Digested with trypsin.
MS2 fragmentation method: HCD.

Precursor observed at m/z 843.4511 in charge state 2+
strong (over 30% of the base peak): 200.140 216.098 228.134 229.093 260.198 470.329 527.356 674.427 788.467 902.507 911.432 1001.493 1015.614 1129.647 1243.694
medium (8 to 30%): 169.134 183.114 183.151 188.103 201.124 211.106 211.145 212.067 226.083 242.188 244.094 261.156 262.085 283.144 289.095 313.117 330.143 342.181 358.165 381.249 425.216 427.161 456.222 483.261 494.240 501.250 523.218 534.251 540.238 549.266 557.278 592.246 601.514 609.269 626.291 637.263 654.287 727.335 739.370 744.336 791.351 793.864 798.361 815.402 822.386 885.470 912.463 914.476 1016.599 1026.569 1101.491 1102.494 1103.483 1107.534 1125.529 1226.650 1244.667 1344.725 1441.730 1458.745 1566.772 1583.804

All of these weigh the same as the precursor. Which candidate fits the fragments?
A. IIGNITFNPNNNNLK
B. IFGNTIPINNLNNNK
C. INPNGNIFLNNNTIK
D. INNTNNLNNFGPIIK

Result: D, INNTNNLNNFGPIIK. Match counts for b and y ions: 1 for A, 1 for B, 3 for C and 13 for D.

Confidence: confident
Fragment matches:
y8	902.507
y5	527.356
b2	228.134
y2	260.198
y11	1243.694
y10	1129.647
y4	470.329
y7	788.467
y6	674.427
internal-NT	216.098
a2	200.140
internal-NN	229.093
internal-PI-CO	183.151
y13	1458.745
b6-NH3	654.287
b3	342.181
y12	1344.725
y13-NH3	1441.730
y11-NH3	1226.650
y8-NH3	885.470
internal-NNT	330.143
b4-H2O	425.216
internal-NNLN	456.222
b2-NH3	211.106
internal-PI	211.145
internal-NT-CO	188.103
b5-NH3	540.238
b5	557.278
internal-GPII	381.249
y2-H2O	242.188